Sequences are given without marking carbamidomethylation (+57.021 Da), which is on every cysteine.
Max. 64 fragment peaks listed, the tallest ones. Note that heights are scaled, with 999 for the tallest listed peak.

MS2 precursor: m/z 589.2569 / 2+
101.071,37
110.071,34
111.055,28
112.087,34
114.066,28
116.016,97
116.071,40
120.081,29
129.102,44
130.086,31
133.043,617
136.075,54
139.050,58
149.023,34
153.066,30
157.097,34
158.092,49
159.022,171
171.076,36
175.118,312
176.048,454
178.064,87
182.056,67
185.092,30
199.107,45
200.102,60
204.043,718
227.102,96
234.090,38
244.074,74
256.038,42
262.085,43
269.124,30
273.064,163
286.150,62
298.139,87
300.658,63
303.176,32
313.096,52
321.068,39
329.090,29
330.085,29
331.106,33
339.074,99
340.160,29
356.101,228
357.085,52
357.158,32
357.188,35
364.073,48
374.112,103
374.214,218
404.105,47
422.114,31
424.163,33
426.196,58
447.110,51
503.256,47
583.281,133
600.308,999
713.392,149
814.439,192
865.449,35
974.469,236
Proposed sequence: [+43.0058]-CCTLPEAQR, very likely
Mods: carbamylation on the N-terminus
Chemical formula: C45H76N16O17S2
Precursor error: -2.0 ppm
Bond coverage: 8 of 8
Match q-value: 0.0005
Source protein: Albumin (Alb, P02770)
Neutral mass: 1176.499 Da
Order not fixed by the main ion series: none
Fragment ions:
101.071,37 [imm(Q)]
110.071,34 [?]
111.055,28 [?]
112.087,34 [imm(R-17)]
114.066,28 [?]
116.016,97 [?]
116.071,40 [?]
120.081,29 [?]
129.102,44 [?]
130.086,31 [?]
133.043,617 [imm(C(cam))]
136.075,54 [?]
139.050,58 [?]
149.023,34 [?]
153.066,30 [?]
157.097,34 [?]
158.092,49 [y(1)-17]
159.022,171 [?]
171.076,36 [?]
175.118,312 [y(1)]
176.048,454 [a(1)]
178.064,87 [?]
182.056,67 [?]
185.092,30 [?]
199.107,45 [internal PE-28]
200.102,60 [internal AQ]
204.043,718 [b(1)]
227.102,96 [internal PE]
234.090,38 [internal CT-28]
244.074,74 [internal CT-18]
256.038,42 [?]
262.085,43 [internal CT]
269.124,30 [?]
273.064,163 [?]
286.150,62 [y(2)-17]
298.139,87 [internal PEA]
300.658,63 [y(5)(2+)]
303.176,32 [y(2)]
313.096,52 [?]
321.068,39 [?]
329.090,29 [?]
330.085,29 [?]
331.106,33 [?]
339.074,99 [?]
340.160,29 [?]
356.101,228 [?]
357.085,52 [?]
357.158,32 [?]
357.188,35 [y(3)-17]
364.073,48 [b(2)]
374.112,103 [?]
374.214,218 [y(3)]
404.105,47 [?]
422.114,31 [?]
424.163,33 [?]
426.196,58 [internal PEAQ]
447.110,51 [b(3)-18]
503.256,47 [y(4)]
583.281,133 [y(5)-17]
600.308,999 [y(5)]
713.392,149 [y(6)]
814.439,192 [y(7)]
865.449,35 [?]
974.469,236 [y(8)]

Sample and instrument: This one is from Rattus norvegicus. The sample: method: nanoLC-MS/MS, data-dependent acquisition, label-free. Protease used: trypsin.